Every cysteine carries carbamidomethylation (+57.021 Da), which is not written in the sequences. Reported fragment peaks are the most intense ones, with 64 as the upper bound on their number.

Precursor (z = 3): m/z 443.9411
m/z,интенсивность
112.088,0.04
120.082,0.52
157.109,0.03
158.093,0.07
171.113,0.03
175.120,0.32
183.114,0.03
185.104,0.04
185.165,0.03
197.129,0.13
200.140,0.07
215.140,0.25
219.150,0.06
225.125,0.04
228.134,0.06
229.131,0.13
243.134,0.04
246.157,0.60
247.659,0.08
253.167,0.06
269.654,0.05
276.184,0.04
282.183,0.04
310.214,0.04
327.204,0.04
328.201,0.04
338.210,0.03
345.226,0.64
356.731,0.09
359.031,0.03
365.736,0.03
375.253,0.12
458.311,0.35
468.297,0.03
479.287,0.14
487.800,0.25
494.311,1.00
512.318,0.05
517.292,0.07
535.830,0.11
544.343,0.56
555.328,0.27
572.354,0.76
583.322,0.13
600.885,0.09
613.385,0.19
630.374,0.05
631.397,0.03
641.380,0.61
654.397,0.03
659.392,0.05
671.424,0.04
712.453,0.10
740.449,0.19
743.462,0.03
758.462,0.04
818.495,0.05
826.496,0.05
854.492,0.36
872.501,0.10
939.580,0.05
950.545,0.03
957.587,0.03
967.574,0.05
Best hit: (+43.01)-ALKRFVNLVAR
Conf.: 90%
Modifications: carbamylation on the N-terminus | Chemical formula: C60H104N20O14 | Precursor mass error: -2.0 ppm | Intensity explained: 47% | Bonds covered: 9 of 10 | Protein: Sorting nexin-8 (SNX8, Q9Y5X2) | Taxon: Homo sapiens | Order taken from the database: A1-L2
Marked peaks: y5+ = 572.354 | y3+ = 345.226 | y2+ = 246.157 | F immonium = 120.082 | y4+ = 458.311 | y1+ = 175.120 | y5-NH3+ = 555.328 | y8++ = 487.800 | y8-NH3++ = 479.287 | y2-NH3+ = 229.131 | a2+ = 200.140 | internal RFVN = 517.292 | y1-NH3+ = 158.093 | b2+ = 228.134 | y7+ = 818.495 | R-NH3 immonium = 112.088 | y6+ = 671.424 | internal VNL = 327.204 | y3-NH3+ = 328.201 | internal VA = 171.113 | y1-H2O+ = 157.109 | y6-NH3+ = 654.397

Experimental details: The analysed material came from Homo sapiens. The sample was digested using trypsin. Fragment ions were generated by HCD.